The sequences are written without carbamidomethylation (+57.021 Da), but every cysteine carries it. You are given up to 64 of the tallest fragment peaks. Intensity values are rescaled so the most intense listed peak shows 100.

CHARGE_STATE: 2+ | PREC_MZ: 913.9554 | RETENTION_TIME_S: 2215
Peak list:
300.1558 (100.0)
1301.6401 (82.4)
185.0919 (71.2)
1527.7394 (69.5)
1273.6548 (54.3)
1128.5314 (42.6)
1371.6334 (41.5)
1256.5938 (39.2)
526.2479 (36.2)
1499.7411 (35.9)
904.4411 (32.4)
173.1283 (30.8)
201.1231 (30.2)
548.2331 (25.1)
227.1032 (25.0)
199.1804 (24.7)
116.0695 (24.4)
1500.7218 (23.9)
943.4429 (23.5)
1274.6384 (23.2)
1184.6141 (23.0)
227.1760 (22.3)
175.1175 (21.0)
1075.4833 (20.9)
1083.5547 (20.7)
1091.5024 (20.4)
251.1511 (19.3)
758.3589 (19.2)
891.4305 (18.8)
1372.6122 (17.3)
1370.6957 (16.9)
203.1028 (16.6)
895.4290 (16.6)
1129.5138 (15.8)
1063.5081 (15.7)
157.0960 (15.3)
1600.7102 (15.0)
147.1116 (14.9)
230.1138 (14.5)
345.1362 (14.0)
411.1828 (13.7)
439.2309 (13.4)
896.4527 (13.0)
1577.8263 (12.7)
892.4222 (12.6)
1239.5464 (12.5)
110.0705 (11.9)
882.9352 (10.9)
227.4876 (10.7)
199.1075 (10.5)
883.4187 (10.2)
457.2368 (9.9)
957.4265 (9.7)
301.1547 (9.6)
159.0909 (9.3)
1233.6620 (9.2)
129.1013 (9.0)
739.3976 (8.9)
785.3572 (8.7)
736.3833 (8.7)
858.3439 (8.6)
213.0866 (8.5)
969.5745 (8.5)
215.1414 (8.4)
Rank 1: no peptide assigned
Precursor neutral mass: 1825.896 Da

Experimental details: The sample is from Bos taurus. Sample conditions: strain: Holstein; material: rumen epithelium. Digestion was done with trypsin. Data were collected with HCD fragmentation on Q Exactive HF.